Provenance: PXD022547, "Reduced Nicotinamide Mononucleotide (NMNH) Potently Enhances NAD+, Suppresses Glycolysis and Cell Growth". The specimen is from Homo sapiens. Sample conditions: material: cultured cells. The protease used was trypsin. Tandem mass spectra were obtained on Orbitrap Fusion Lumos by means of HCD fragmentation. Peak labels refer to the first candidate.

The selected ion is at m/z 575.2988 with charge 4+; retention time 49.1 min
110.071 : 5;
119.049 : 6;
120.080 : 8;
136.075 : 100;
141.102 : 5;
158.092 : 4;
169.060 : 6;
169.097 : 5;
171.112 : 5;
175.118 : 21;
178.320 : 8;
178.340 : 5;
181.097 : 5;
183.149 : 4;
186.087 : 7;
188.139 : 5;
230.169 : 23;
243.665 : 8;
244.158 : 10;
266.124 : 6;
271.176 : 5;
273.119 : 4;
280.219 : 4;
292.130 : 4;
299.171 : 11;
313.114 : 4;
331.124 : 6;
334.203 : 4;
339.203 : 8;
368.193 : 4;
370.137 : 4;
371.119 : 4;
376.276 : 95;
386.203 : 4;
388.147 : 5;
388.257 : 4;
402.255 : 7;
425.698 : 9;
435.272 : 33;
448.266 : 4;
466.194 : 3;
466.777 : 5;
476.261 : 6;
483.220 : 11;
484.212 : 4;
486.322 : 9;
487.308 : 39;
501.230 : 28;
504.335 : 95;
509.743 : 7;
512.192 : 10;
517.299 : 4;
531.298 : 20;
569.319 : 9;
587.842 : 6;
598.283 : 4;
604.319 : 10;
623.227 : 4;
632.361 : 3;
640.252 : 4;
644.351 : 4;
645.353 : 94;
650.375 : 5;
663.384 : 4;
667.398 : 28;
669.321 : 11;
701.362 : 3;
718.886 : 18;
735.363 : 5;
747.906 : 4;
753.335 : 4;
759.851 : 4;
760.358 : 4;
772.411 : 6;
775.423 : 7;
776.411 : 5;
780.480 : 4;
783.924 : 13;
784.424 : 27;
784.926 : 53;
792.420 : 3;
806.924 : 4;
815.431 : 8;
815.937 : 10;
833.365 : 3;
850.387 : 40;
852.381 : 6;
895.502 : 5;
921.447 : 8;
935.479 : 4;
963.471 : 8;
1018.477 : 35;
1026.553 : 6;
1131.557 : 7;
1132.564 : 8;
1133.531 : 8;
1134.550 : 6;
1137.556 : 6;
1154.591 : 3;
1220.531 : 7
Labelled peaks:
110.071: imm H
136.075: imm Y
141.102: internal PA-CO
158.092: internal GQ-CO
169.097: internal PA
171.112: b(2)
186.087: internal GQ
230.169: cleaved tag
244.158: y(2)-NH3^2
266.124: internal QH
271.176: a(3)
273.119: internal GQS
292.130: internal YQ
299.171: b(3)
313.114: internal QSD-H2O
331.124: internal QSD
334.203: y(3)^2
339.203: internal PLQ
368.193: b(4)-H2O
376.276: y(1)
386.203: b(4)
388.147: internal GQSD
476.261: internal PLQH
483.220: b(5)-H2O
486.322: y(2)-H2O
487.308: y(2)-NH3
501.230: b(5)
504.335: y(2)
512.192: internal HQMD
598.283: b(6)
604.319: internal PLQHQ
644.351: internal PAPLQH
650.375: y(3)-NH3
667.398: y(3)
669.321: b(7)
701.362: y(9)-H2O^2
735.363: internal PLQHQM
759.851: b(14)^2
760.358: b(14)^2+i
780.480: y(4)
806.924: y(11)-NH3^2
815.431: y(11)^2
815.937: y(11)^2+i
895.502: y(5)
1026.553: y(6)
Candidate: LGQSDPAPLQHQMDIYQK[TMT6plex], probability 99%
Theoretical neutral mass: 2297.1677 Da | Intensity explained: 51% | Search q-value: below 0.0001 | Order not fixed by the main ion series: L1-G2, P8-Q12